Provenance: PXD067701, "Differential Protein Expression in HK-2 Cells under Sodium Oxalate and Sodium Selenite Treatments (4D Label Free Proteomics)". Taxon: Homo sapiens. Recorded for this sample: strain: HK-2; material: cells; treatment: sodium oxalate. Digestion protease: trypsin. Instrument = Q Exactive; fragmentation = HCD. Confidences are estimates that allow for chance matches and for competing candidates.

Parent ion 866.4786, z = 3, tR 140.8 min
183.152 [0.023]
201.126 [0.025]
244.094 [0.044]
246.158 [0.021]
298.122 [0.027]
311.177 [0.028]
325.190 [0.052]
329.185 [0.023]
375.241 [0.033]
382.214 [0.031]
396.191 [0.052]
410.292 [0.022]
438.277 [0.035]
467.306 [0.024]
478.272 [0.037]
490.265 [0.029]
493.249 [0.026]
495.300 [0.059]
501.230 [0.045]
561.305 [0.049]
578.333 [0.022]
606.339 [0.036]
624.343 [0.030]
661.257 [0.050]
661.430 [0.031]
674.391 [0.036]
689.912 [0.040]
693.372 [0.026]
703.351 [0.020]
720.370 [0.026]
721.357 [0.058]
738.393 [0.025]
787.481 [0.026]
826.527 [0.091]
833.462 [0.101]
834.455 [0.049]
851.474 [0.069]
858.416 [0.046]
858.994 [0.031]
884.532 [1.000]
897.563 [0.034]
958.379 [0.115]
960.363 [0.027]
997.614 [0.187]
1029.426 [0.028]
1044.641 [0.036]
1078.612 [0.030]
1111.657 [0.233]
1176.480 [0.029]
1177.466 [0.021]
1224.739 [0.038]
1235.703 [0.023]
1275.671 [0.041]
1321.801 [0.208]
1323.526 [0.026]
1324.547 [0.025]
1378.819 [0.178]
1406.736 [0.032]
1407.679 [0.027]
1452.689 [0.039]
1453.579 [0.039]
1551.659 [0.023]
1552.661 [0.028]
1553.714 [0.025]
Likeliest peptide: TLLVIAHPDDEAMFFAPTVLGLAR (confidence 0.60)
Identified fragments:
183.152 [0.023] (none)
201.126 [0.025] (none)
244.094 [0.044] (none)
246.158 [0.021] (y2+)
298.122 [0.027] (none)
311.177 [0.028] (none)
325.190 [0.052] (none)
329.185 [0.023] (none)
375.241 [0.033] (none)
382.214 [0.031] (none)
396.191 [0.052] (none)
410.292 [0.022] (none)
438.277 [0.035] (none)
467.306 [0.024] (none)
478.272 [0.037] (none)
490.265 [0.029] (none)
493.249 [0.026] (none)
495.300 [0.059] (none)
501.230 [0.045] (none)
561.305 [0.049] (none)
578.333 [0.022] (none)
606.339 [0.036] (none)
624.343 [0.030] (none)
661.257 [0.050] (none)
661.430 [0.031] (none)
674.391 [0.036] (none)
689.912 [0.040] (none)
693.372 [0.026] (none)
703.351 [0.020] (none)
720.370 [0.026] (none)
721.357 [0.058] (none)
738.393 [0.025] (none)
787.481 [0.026] (none)
826.527 [0.091] (y8+)
833.462 [0.101] (none)
834.455 [0.049] (none)
851.474 [0.069] (none)
858.416 [0.046] (none)
858.994 [0.031] (none)
884.532 [1.000] (none)
897.563 [0.034] (y9+)
958.379 [0.115] (none)
960.363 [0.027] (none)
997.614 [0.187] (none)
1029.426 [0.028] (none)
1044.641 [0.036] (y10+)
1078.612 [0.030] (none)
1111.657 [0.233] (none)
1176.480 [0.029] (none)
1177.466 [0.021] (none)
1224.739 [0.038] (none)
1235.703 [0.023] (none)
1275.671 [0.041] (b12+)
1321.801 [0.208] (none)
1323.526 [0.026] (none)
1324.547 [0.025] (none)
1378.819 [0.178] (none)
1406.736 [0.032] (b13+)
1407.679 [0.027] (none)
1452.689 [0.039] (none)
1453.579 [0.039] (none)
1551.659 [0.023] (none)
1552.661 [0.028] (none)
1553.714 [0.025] (none)